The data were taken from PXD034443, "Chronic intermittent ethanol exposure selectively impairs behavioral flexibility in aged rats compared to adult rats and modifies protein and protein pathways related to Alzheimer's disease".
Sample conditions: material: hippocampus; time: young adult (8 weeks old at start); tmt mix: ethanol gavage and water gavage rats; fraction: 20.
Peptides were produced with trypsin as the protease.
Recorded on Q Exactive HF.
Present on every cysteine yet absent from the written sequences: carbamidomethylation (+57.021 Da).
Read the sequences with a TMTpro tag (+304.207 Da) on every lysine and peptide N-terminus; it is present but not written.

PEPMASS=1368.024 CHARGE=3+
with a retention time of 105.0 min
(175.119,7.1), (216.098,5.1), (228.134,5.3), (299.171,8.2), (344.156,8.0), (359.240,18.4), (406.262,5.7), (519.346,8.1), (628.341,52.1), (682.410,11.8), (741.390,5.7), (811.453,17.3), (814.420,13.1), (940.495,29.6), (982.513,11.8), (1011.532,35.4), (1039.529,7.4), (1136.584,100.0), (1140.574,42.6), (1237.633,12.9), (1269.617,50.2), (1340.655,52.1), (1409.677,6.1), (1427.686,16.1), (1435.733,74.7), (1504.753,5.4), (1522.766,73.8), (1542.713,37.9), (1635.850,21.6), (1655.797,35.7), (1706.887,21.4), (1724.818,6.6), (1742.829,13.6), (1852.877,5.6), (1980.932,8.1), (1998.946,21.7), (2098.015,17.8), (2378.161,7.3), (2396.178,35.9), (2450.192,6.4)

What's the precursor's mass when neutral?
4101.050 Da; that is (m/z − 1.00728) times 3.

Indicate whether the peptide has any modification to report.
No, none to report.

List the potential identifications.
TLYEEAEEASDISQQVANLAISPTTPGPAWPGDALR
Reliability: confident, 99%

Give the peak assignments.
175.119 y1, 216.098 int. SQ, 228.134 int. QV, 299.171 int. QVA, 344.156 int. SQQ, 359.240 y3, 406.262 b1, 519.346 b2, 628.341 y6, 682.410 b3, 811.453 b4, 814.420 y7, 940.495 b5, 982.513 y9, 1011.532 b6, 1039.529 y10, 1136.584 y11, 1140.574 b7, 1237.633 y12, 1269.617 b8, 1340.655 b9, 1409.677 b10-H2O, 1427.686 b10, 1435.733 y14, 1504.753 y15-H2O, 1522.766 y15, 1542.713 b11, 1635.850 y16, 1655.797 b12, 1706.887 y17, 1724.818 b13-H2O, 1742.829 b13, 1852.877 b14-H2O, 1980.932 b15-H2O, 1998.946 b15, 2098.015 b16, 2378.161 b19-H2O, 2396.178 b19, 2450.192 b20-NH3

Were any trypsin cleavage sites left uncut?
It has none.

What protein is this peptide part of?
Neurochondrin (Ncdn, O35095), residues 427 to 462.

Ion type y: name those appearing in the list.
y1, y3, y6, y7, y9, y10, y11, y12, y14, y15, y16 and y17.